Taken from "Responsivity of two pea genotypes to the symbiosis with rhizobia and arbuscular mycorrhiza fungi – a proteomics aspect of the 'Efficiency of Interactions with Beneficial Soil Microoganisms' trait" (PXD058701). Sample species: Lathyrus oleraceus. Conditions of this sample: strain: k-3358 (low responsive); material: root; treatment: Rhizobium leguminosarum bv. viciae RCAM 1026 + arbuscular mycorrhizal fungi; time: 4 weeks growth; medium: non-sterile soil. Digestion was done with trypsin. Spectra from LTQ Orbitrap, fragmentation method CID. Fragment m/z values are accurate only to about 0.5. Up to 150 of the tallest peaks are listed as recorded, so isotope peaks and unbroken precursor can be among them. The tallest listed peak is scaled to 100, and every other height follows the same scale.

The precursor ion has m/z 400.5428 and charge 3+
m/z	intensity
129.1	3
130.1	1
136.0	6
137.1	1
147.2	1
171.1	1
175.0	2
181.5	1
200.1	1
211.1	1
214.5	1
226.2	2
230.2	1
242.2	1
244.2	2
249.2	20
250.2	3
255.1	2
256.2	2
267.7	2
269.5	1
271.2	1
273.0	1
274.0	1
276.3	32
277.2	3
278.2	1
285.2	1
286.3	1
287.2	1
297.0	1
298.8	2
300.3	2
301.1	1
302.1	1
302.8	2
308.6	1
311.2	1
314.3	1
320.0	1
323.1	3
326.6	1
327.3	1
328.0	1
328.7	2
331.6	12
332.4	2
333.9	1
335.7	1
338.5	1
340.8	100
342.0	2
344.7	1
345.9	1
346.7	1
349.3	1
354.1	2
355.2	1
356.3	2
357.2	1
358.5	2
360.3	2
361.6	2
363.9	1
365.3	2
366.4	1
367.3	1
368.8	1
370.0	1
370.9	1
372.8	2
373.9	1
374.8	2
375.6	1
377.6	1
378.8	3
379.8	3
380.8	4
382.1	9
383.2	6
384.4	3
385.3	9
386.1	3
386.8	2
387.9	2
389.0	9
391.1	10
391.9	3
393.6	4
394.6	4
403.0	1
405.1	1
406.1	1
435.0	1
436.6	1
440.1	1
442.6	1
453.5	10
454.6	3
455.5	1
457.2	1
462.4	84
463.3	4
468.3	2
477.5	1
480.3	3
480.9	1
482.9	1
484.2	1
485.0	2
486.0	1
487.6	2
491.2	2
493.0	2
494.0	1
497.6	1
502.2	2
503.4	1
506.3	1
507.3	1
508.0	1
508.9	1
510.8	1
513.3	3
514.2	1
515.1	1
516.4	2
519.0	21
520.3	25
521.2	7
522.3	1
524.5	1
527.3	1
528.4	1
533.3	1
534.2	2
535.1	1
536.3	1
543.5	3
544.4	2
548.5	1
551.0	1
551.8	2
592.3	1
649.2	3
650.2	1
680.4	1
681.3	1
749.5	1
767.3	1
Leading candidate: YLKDEGYRR (confidence 0.98)
Formula: C53H82N16O16
Calculated mass: 1198.6095 Da
Precursor mass error: -2.4 ppm
Share of listed intensity explained: 57%
Bonds covered: 5 of 8
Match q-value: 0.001
Protein match: NADH dehydrogenase [ubiquinone] 1 alpha subcomplex subunit 12 (KIW84_046211, A0A9D4XQD0)
Protein positions: 57-65
Organism: Pisum sativum
Order not shown by the fragments: K3-D4, G6-R8
Interpreted peaks:
340.8 y5 2+
462.4 y7 2+
276.3 y4 2+
520.3 b4
519.0 y8 2+
249.2 a2
331.6 y5-H2O 2+
453.5 y7-H2O 2+
521.2 b4 M+1
513.3 b8 2+
649.2 b5
650.2 b5 M+1